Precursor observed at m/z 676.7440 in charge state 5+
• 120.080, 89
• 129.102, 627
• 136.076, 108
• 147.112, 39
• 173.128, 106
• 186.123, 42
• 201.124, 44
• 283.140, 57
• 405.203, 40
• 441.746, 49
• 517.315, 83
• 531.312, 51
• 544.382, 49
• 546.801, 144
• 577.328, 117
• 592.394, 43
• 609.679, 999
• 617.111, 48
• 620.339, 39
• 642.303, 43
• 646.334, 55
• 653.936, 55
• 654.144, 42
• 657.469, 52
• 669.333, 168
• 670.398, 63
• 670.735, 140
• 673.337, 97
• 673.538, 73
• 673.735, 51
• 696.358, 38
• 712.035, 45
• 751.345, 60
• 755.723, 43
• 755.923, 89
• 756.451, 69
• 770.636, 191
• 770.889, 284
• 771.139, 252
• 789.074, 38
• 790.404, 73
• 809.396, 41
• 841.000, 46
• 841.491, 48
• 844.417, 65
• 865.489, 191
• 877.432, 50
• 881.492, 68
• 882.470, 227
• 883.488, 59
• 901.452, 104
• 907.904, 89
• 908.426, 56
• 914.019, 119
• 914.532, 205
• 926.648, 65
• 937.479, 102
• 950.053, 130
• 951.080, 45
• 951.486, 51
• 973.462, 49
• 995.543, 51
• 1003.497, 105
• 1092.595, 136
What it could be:
1. DGKPMKVEMVMKPSPSRDLLMAEYDKMPR (0.60)
Measured neutral mass: 3378.684 Da
Labelled peaks:
• 120.080, 89 = ?
• 129.102, 627 = ?
• 136.076, 108 = Y immonium
• 147.112, 39 = ?
• 173.128, 106 = ?
• 186.123, 42 = ?
• 201.124, 44 = ?
• 283.140, 57 = b3-H2O
• 405.203, 40 = y6 2+
• 441.746, 49 = ?
• 517.315, 83 = ?
• 531.312, 51 = y4
• 544.382, 49 = ?
• 546.801, 144 = ?
• 577.328, 117 = ?
• 592.394, 43 = ?
• 609.679, 999 = ?
• 617.111, 48 = ?
• 620.339, 39 = ?
• 642.303, 43 = ?
• 646.334, 55 = y5
• 653.936, 55 = ?
• 654.144, 42 = ?
• 657.469, 52 = ?
• 669.333, 168 = y17 3+
• 670.398, 63 = ?
• 670.735, 140 = ?
• 673.337, 97 = prec-NH3 5+
• 673.538, 73 = prec-NH3 5+ 13C
• 673.735, 51 = prec-NH3 5+ 13C2
• 696.358, 38 = ?
• 712.035, 45 = y18 3+
• 751.345, 60 = ?
• 755.723, 43 = y19 3+
• 755.923, 89 = ?
• 756.451, 69 = ?
• 770.636, 191 = ?
• 770.889, 284 = b14-H2O 2+
• 771.139, 252 = ?
• 789.074, 38 = ?
• 790.404, 73 = ?
• 809.396, 41 = y6
• 841.000, 46 = ?
• 841.491, 48 = ?
• 844.417, 65 = ?
• 865.489, 191 = ?
• 877.432, 50 = ?
• 881.492, 68 = ?
• 882.470, 227 = ?
• 883.488, 59 = ?
• 901.452, 104 = ?
• 907.904, 89 = ?
• 908.426, 56 = ?
• 914.019, 119 = ?
• 914.532, 205 = ?
• 926.648, 65 = ?
• 937.479, 102 = ?
• 950.053, 130 = ?
• 951.080, 45 = ?
• 951.486, 51 = ?
• 973.462, 49 = ?
• 995.543, 51 = ?
• 1003.497, 105 = y17 2+
• 1092.595, 136 = ?
Further peaks fit a co-eluting peptide: VKEGQTFFPLSVEYKEK (3+), giving y1 147.112, y5 696.358, b8 937.479, y8 995.543, y9 1092.595

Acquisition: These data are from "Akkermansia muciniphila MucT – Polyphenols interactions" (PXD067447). The biological source of the sample is Akkermansia muciniphila ATCC BAA-835. The sample: strain: MucT (ATCC BAA-835); material: cells; medium: basal medium; treatment: vehicle control; time: 21 h. Proteolysis was carried out with trypsin. The instrument in this experiment was Orbitrap Exploris 480; ions were fragmented by HCD.